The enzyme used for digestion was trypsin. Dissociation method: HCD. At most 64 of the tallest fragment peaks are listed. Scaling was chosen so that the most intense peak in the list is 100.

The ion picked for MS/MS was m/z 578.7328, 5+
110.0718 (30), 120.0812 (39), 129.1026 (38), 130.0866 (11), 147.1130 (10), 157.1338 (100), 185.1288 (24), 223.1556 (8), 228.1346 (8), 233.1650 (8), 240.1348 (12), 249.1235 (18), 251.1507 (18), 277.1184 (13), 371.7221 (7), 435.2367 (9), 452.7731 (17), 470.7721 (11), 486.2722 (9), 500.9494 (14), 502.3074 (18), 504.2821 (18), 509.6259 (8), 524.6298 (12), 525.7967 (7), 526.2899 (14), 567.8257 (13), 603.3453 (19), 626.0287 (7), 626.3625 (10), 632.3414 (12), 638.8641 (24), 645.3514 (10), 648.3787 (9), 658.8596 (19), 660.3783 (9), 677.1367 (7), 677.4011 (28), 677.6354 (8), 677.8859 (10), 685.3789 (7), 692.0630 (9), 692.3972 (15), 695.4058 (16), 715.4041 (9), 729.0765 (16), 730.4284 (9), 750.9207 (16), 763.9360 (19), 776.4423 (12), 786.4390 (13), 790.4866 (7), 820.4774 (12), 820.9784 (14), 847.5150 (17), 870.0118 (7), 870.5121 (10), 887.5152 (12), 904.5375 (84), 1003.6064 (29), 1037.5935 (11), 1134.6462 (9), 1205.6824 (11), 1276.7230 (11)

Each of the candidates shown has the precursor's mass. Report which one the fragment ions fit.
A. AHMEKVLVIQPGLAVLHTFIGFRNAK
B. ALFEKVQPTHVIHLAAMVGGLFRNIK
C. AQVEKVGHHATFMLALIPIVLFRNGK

(B)
Tally of matched b and y ions: 3 for A, 24 for B and 1 for C.

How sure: 99%
Peak assignments: 157.1338 (a(2)), 904.5375 (y(8)), 120.0812 (immonium F), 129.1026 (y(1)-H2O), 110.0718 (immonium H), 1003.6064 (y(9)), 638.8641 (y(12)²⁺), 185.1288 (b(2)), 763.9360 (y(14)²⁺), 603.3453 (y(11)²⁺), 251.1507 (int(IH)), 502.3074 (y(9)²⁺), 504.2821 (int(FEKV)), 249.1235 (int(FE-CO)), 452.7731 (y(8)²⁺), 847.5150 (y(7)), 695.4058 (y(13)²⁺), 750.9207 (b(13)²⁺), 692.3972 (y(19)³⁺ 13C), 500.9494 (b(13)³⁺), 820.9784 (y(15)²⁺ 13C), 567.8257 (y(10)²⁺), 277.1184 (int(FE)), 820.4774 (y(15)²⁺), 887.5152 (y(8)-NH3), 1037.5935 (y(19)²⁺), 1276.7230 (y(12)), 1205.6824 (y(11)), 130.0866 (y(1)-NH3), 870.5121 (y(16)²⁺ 13C), 626.3625 (y(17)³⁺ 13C), 147.1130 (y(1)), 435.2367 (int(PTHV)), 692.0630 (y(19)³⁺), 660.3783 (y(5)-NH3), 1134.6462 (y(10)), 509.6259 (y(14)³⁺), 223.1556 (int(IH-CO)), 228.1346 (int(VQ)), 870.0118 (y(16)²⁺), 685.3789 (int(PTHVIH)), 626.0287 (y(17)³⁺), 790.4866 (y(6))